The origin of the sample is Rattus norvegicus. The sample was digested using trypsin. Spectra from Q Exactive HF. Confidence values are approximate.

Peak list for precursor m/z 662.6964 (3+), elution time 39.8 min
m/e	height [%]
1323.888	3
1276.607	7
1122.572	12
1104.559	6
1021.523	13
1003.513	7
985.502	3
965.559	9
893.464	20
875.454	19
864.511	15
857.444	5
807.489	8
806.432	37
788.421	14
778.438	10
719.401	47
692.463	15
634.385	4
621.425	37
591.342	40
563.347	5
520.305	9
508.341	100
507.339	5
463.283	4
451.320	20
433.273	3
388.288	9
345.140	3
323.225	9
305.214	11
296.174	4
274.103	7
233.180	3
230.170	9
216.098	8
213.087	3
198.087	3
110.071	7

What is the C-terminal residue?
Lysine (K)

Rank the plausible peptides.
[+304.2071]-GTGAAGSSQTGDALGK[+304.2071]
Certainty: 0.99

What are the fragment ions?
SQ-H2O internal at 198.087 | SQ internal at 216.098 | TGD internal at 274.103 | intact tag at 305.214 | TGDA internal at 345.140 | y1 at 451.320 | b2 at 463.283 | y2 at 508.341 | b3 at 520.305 | a4 at 563.347 | b4 at 591.342 | y3 at 621.425 | y4 at 692.463 | b6 at 719.401 | a7 at 778.438 | b7-H2O at 788.421 | b7 at 806.432 | y5 at 807.489 | y6 at 864.511 | b8-H2O at 875.454 | b8 at 893.464 | y7 at 965.559 | b9-H2O at 1003.513 | b9 at 1021.523 | b10-H2O at 1104.559 | b10 at 1122.572 | b12-H2O at 1276.607

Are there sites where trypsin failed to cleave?
None.